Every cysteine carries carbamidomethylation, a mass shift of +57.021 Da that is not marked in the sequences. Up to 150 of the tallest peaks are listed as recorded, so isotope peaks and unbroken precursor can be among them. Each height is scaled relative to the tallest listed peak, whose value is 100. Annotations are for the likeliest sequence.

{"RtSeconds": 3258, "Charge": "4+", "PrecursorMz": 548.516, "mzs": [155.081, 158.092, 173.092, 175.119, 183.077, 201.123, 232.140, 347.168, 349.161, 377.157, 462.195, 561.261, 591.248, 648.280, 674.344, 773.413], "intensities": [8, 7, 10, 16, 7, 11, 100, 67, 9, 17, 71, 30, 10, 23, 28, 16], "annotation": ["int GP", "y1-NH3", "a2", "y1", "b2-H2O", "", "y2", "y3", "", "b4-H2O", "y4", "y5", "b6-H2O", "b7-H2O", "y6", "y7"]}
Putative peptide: EAGHVDGPEEFHLVIVDN(+0.98)GR (fairly confident)
Mods: deamidation on N18
Molecular formula: C95H143N27O33
From protein: Uncharacterized electron transport protein YkgF (ykgF, P77536)
Location: 279-298
Neutral mass: 2190.035 Da
Residues whose order the peaks leave open: E1-L13

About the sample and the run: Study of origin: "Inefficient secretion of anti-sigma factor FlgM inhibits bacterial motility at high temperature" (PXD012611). Origin (species): Escherichia coli. Cleavage enzyme: trypsin. For these measurements the instrument was Q Exactive.